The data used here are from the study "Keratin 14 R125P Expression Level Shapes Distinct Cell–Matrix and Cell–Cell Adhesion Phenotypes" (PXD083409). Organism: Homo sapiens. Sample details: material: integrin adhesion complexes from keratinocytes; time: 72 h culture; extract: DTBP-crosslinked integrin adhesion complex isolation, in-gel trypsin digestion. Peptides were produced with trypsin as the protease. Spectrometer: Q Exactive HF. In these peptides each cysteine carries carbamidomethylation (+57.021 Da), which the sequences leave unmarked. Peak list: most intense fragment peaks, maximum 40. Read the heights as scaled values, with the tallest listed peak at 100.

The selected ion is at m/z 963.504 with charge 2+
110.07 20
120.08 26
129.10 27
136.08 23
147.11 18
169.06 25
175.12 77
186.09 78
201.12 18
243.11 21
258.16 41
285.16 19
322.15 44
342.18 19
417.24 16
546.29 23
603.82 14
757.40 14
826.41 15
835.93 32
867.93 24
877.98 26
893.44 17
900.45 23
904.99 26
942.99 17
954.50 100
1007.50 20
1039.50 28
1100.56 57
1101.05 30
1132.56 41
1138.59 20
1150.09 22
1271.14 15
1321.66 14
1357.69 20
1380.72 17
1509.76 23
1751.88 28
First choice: [+42.0106]-EQLRQEQALLEEIER (confidence 45%)
Precursor neutral mass: 1924.993 Da
Annotated peaks:
y1	175.12
y3	417.24
y4	546.29
y12^2	757.40
b6	826.41
b14-NH3^2	867.93
y14^2	877.98
precursor-H2O^2	954.50
b8-H2O	1007.50
b9	1138.59
y11	1357.69
b11	1380.72
b12	1509.76
b14	1751.88